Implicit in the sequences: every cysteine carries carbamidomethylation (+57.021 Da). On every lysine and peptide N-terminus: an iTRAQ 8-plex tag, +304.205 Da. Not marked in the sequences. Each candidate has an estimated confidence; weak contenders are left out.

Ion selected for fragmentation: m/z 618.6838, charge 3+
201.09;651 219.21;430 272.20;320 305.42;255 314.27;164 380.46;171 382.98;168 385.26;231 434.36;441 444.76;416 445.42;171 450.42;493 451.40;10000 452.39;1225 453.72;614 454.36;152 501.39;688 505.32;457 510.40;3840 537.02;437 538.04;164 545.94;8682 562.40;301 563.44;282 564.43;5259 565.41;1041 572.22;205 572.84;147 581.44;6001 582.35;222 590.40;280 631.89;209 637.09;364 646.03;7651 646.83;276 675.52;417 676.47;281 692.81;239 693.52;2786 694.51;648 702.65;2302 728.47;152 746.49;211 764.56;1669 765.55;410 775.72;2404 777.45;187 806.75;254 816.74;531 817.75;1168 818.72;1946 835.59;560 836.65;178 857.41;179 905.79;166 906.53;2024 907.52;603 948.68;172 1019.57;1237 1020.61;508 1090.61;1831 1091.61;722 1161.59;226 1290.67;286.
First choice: EQNTELAAELK
Est. probability: 0.99
Modified residues: only the fixed ones
Formula: C66[13C]14H136N20[15N]2O27
Calculated monoisotopic mass: 1853.0356 Da
Intensity explained: 83%
Bond coverage: 8 of 10
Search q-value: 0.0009
Protein: GRIP1-associated protein 1 (Gripap1, Q9JHZ4)
Peaks accounted for: 444.76 (b5-H2O 2+); 451.40 (y1); 452.39 (y1 13C); 453.72 (b5 2+); 501.39 (b6-H2O 2+); 510.40 (b6 2+); 537.02 (b7-H2O 2+); 545.94 (b7 2+); 562.40 (b2); 564.43 (y2); 565.41 (y2 13C); 581.44 (b8 2+); 637.09 (b9-H2O 2+); 646.03 (b9 2+); 675.52 (y3-H2O); 693.52 (y3); 694.51 (y3 13C); 702.65 (b10 2+ or y10-NH3 2+); 746.49 (y4-H2O); 764.56 (y4); 765.55 (y4 13C); 777.45 (b4); 835.59 (y5); 836.65 (y5 13C); 906.53 (b5); 907.52 (b5 13C); 948.68 (y6); 1019.57 (b6); 1020.61 (b6 13C); 1090.61 (b7); 1091.61 (b7 13C); 1161.59 (b8); 1290.67 (b9)

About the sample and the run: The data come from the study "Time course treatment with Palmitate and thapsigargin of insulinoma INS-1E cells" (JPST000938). Sample origin: Rattus rattus. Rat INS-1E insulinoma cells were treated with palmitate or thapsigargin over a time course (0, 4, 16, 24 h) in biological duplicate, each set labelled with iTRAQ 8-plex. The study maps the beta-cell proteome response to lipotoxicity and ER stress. Conditions of this sample: material: INS-1E insulinoma cells; strain: INS-1E. Digest: trypsin. Fragmentation: CID; instrument: LTQ Orbitrap Velos. Fragment tolerance: 0.5 m/z.